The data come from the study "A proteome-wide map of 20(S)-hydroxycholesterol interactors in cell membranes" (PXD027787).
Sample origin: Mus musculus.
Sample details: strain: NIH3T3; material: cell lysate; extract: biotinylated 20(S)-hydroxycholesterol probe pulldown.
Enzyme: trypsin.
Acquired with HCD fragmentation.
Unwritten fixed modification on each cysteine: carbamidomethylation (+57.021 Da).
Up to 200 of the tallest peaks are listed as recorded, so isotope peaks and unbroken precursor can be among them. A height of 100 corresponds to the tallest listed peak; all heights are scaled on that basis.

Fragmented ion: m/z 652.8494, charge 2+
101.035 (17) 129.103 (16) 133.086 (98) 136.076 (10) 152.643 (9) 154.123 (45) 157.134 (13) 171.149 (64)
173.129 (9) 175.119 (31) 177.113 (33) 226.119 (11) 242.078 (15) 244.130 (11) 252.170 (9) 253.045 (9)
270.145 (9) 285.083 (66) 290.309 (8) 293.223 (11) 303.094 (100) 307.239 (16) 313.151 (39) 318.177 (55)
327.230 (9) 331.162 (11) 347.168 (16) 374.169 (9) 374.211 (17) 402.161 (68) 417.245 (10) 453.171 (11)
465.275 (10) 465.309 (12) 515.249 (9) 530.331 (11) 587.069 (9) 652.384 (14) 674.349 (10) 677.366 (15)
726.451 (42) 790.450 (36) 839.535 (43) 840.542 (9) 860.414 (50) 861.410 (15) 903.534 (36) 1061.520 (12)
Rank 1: (carb)-GSDVIIM(ox)LVGNK - fairly confident
Modifications: carbamylation on the N-terminus and oxidation on M7
Calculated mass: 1303.6806 Da
Mass error: +2.8 ppm
Stretches of unproven order: S2-D3, G10-K12
Ion assignments: 101.035 (b1), 129.103 (y1-H2O), 244.130 (y2-NH3), 285.083 (b3-H2O), 303.094 (b3), 318.177 (y3), 374.169 (a4), 374.211 (int. IIM(ox)), 402.161 (b4), 417.245 (y4), 515.249 (b5), 530.331 (y5), 677.366 (y6), 726.451 (y7-CH4SO), 790.450 (y7), 839.535 (y8-CH4SO), 840.542 (y8-CH4SO M+1), 903.534 (y8)